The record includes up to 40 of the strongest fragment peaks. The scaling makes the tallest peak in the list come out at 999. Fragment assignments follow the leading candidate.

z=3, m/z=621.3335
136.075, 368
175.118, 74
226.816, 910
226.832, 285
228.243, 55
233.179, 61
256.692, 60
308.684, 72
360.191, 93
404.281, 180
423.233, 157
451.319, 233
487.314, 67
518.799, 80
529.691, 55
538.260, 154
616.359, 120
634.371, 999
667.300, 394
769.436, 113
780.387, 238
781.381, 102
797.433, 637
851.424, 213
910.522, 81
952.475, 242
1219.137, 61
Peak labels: 175.118 -> y1, 423.233 -> y3, 538.260 -> y4, 667.300 -> y5, 780.387 -> y6, 851.424 -> y7, 952.475 -> y8, 404.281 -> b1, 634.371 -> b3, 797.433 -> b4, 910.522 -> b5, 487.314 -> b2-H2O, 616.359 -> b3-H2O, 769.436 -> a4, 136.075 -> imm. Y
Potential peptides:
* (tmtpro)-VTEYLTAIEDFTR, confident
Modifications: a TMTpro tag on the N-terminus | Chemical formula: C78[13C]7H133N17[15N]2O27 | Monoisotopic mass: 1860.9794 Da | Precursor mass error: -0.4 ppm | Share of listed intensity explained: 66% | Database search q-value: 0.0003 | Order taken from the database: T2-E3, F11-T12

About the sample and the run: Cleaved with trypsin. The experiment used Orbitrap Fusion Lumos as its mass spectrometer.